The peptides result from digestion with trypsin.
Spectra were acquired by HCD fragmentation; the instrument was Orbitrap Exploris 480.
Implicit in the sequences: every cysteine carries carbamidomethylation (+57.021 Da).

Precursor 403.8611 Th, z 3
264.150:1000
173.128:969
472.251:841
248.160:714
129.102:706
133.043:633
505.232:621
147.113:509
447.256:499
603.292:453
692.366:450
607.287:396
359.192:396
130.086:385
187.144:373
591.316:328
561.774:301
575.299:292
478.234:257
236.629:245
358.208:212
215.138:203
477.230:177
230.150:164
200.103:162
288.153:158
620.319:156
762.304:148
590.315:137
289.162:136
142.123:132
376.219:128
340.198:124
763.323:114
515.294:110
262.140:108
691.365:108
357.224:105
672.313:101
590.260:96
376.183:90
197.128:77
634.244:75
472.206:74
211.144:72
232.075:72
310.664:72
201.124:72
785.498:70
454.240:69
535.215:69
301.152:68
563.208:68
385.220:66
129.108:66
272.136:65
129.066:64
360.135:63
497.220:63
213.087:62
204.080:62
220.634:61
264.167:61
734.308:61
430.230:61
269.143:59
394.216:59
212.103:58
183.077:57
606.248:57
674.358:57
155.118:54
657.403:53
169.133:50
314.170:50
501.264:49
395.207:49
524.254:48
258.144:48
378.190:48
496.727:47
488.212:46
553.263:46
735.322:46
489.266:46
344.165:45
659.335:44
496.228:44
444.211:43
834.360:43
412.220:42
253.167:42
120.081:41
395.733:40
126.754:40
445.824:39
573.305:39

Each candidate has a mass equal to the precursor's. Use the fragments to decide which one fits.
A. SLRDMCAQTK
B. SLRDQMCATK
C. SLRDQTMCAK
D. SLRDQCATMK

Which one? A, SLRDMCAQTK. Number of matched b and y ions: 14 for A, 8 for B, 8 for C and 7 for D.

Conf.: 99%
Marked peaks: 129.102 = y1-H2O; 130.086 = y1-NH3; 133.043 = immonium C(cam); 147.113 = y1; 173.128 = a2; 200.103 = internal-AQ; 201.124 = b2; 204.080 = internal-CA-CO; 230.150 = y2-H2O; 232.075 = internal-CA; 236.629 = b4²⁺; 248.160 = y2; 272.136 = internal-RD; 301.152 = internal-AQT; 340.198 = b3-NH3; 357.224 = b3; 358.208 = y3-H2O; 359.192 = y3-NH3; 360.135 = internal-CAQ; 376.219 = y3; 385.220 = internal-LRD; 430.230 = y4-NH3; 447.256 = y4; 454.240 = b4-H2O; 472.251 = b4; 496.228 = y8-H2O²⁺; 496.727 = y8-H2O²⁺ 13C; 505.232 = y8²⁺; 553.263 = y9-NH3²⁺; 561.774 = y9²⁺; 563.208 = internal-RDMC; 575.299 = a5; 590.260 = y5-NH3; 603.292 = b5; 607.287 = y5; 735.322 = a6; 763.323 = b6; 834.360 = b7